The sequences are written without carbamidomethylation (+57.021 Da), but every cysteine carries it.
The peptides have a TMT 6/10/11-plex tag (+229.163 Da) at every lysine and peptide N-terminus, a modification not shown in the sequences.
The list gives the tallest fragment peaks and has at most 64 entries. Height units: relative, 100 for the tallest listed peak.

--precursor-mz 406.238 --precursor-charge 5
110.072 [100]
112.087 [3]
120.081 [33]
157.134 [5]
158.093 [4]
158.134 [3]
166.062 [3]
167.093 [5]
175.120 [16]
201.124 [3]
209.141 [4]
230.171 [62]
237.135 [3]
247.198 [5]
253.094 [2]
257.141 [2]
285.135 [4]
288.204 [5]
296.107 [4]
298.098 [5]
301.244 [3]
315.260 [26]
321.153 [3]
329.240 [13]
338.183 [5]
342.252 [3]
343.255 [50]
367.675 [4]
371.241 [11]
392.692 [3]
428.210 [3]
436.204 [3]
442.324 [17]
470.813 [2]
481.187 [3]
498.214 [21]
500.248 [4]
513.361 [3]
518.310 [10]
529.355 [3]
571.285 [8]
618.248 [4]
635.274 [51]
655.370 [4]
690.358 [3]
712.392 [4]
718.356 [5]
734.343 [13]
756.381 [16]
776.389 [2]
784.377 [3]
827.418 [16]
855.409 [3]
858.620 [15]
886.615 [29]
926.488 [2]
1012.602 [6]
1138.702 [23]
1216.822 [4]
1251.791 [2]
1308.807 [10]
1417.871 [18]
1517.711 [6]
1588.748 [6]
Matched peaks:
110.07	imm(H)
112.09	imm(R-NH3)
120.08	imm(F)
158.09	y_1-NH3
175.12	y_1
230.17	intact tag
288.20	y_2
301.24	a_1
329.24	b_1
371.24	y_3-CH4SO
442.32	b_2
518.31	y_4-CH4SO
529.36	b_3
571.29	y_9^2+
655.37	y_5-CH4SO
712.39	y_6-CH4SO
776.39	y_6
858.62	a_4
886.62	b_4
1138.70	b_6
1251.79	b_7
1308.81	b_8
Possible sequences:
  VISKHDLGHFM(+15.99)LR (99%)
Modified residues: oxidation on M11
Chemical formula: C86[13C]8H153N23[15N]2O22S
Matched intensity: 53%
Backbone bonds with an ion: 9 of 12
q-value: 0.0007
Protein: Flavin reductase (NADPH) (BLVRB, P30043)
Position in protein: 175-187
Observed mass: 2026.154 Da
Order not shown by the fragments: H5-D6, H9-M11

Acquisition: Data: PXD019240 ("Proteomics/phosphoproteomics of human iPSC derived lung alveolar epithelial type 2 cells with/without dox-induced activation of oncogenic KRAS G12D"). Organism(s): Homo sapiens. Experimental condition: strain: iPSC line with NKX2-1 GFP and SFTPC tdTomato reporters; material: iPSC-derived alveolar epithelial type 2 cells; genotype: doxycycline-inducible KRAS G12D in AAVS1; extract: whole proteome; tmt mix: doxycycline vs vehicle. The sample was digested using trypsin. Mass spectrometer used: Q Exactive HF-X. The software merged each recognised isotope cluster into one peak at charge 1.